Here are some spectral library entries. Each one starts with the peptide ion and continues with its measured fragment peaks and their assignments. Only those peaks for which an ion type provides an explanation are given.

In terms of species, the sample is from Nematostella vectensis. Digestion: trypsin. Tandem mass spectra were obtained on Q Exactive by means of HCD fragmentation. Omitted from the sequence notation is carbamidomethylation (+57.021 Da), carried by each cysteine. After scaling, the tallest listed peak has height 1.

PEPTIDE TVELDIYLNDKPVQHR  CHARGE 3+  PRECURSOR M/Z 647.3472
136.08;0.10 [imm. Y]
173.13;1.00 [a(2)]
175.12;0.22 [y(1)]
183.11;0.05 [b(2)-H2O]
201.12;0.43 [b(2)]
229.12;0.05 [VE internal]
330.17;0.07 [b(3)]
340.15;0.07 [ELD-H2O internal]
358.16;0.08 [ELD internal]
553.81;0.06 [y(9)^2]
635.34;0.15 [y(10)^2]
636.36;0.28 [y(5)]
691.88;0.10 [y(11)^2]
749.40;0.16 [y(12)^2]
764.45;0.13 [y(6)]
805.93;0.10 [y(13)^2]
861.45;0.10 [y(14)-H2O^2]
870.46;0.31 [y(14)^2]
879.48;0.06 [y(7)]
993.52;0.11 [y(8)]
1106.61;0.08 [y(9)]
1269.67;0.07 [y(10)]
P(correct): 0.99

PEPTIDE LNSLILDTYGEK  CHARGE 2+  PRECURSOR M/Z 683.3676
129.10;1.00 [y(1)-H2O]
130.09;0.21 [y(1)-NH3]
136.08;0.87 [imm. Y]
147.11;0.33 [y(1)]
173.13;0.19 [SL-CO internal]
183.11;0.34 [SL-H2O internal]
189.09;0.19 [DT-CO internal]
200.14;0.17 [a(2)]
201.12;0.18 [SL internal]
202.08;0.15 [NS internal]
211.11;0.32 [b(2)-NH3]
217.08;0.19 [DT internal]
228.13;0.77 [b(2)]
297.16;0.67 [b(3)-H2O]
315.17;0.58 [b(3)]
333.18;0.29 [y(3)]
410.24;0.18 [b(4)-H2O]
411.22;0.17 [b(4)-NH3]
428.25;0.22 [b(4)]
496.24;0.21 [y(4)]
597.29;0.32 [y(5)]
712.31;0.37 [y(6)]
825.40;0.95 [y(7)]
938.48;0.90 [y(8)]
1051.57;0.22 [y(9)]
1138.60;0.49 [y(10)]
P(correct): 0.99

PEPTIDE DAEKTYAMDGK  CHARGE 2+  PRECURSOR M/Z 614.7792
102.06;0.09 [imm. E]
129.10;1.00 [y(1)-H2O]
130.09;0.13 [y(1)-NH3]
147.11;0.23 [y(1)]
159.08;0.21 [a(2)]
186.12;0.13 [y(2)-H2O]
187.07;0.20 [b(2)]
204.13;0.49 [y(2)]
316.11;0.04 [b(3)]
319.16;0.14 [y(3)]
444.21;0.03 [b(4)]
450.20;0.04 [y(4)]
457.23;0.10 [y(8)^2]
521.24;0.09 [y(5)]
557.26;0.10 [y(10)^2]
605.77;0.04 [p-H2O^2]
606.27;0.10 [p-NH3^2]
684.30;0.15 [y(6)]
785.35;0.29 [y(7)]
913.45;0.11 [y(8)]
1025.43;0.04 [b(9)]
P(correct): 0.99